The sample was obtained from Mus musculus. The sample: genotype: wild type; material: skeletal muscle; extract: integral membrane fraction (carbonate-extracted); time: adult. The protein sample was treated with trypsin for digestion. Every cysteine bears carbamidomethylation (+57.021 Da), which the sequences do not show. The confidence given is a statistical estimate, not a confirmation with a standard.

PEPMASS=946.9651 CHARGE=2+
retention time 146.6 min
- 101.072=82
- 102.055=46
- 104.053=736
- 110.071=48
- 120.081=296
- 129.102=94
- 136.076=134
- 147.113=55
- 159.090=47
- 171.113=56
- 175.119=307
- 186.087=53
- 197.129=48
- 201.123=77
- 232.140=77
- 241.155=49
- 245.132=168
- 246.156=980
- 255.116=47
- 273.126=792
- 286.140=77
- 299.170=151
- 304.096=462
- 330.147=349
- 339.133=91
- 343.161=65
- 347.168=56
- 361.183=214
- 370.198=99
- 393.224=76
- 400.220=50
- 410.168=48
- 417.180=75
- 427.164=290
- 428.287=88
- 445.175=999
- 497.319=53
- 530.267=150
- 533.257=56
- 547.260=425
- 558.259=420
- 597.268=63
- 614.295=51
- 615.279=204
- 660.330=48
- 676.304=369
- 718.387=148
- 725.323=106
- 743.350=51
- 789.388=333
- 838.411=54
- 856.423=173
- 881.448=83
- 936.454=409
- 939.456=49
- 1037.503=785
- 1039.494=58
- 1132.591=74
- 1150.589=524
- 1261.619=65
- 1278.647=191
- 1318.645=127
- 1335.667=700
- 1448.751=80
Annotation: {"175.119": "y1", "246.156": "y2", "361.183": "y3", "547.260": "y4", "676.304": "y5", "789.388": "y6", "936.454": "y7", "1037.503": "y8", "1150.589": "y9", "1278.647": "y10", "1335.667": "y11", "1448.751": "y12", "273.126": "b2", "330.147": "b3", "445.175": "b4", "558.259": "b5", "615.279": "b6", "856.423": "b8", "1261.619": "y10-NH3", "1318.645": "y11-NH3", "255.116": "b2-H2O", "427.164": "b4-H2O", "597.268": "b6-H2O", "725.323": "b7-H2O", "838.411": "b8-H2O", "939.456": "b9-H2O", "245.132": "a2", "417.180": "a4", "530.267": "a5", "171.113": "LG internal", "186.087": "GQ internal", "286.140": "GDL internal", "299.170": "LGQ internal", "304.096": "MGD internal", "343.161": "GDLG internal", "400.220": "GQLT internal", "101.072": "Imm-Q", "102.055": "Imm-E", "104.053": "Imm-M", "120.081": "Imm-F", "159.090": "Imm-W"}
Candidates: {"[+27.9949]-LMGDLGQLTFLEWDAR": "low, 60%", "none of these": "low, 40%"}
Neutral mass: 1891.916 Da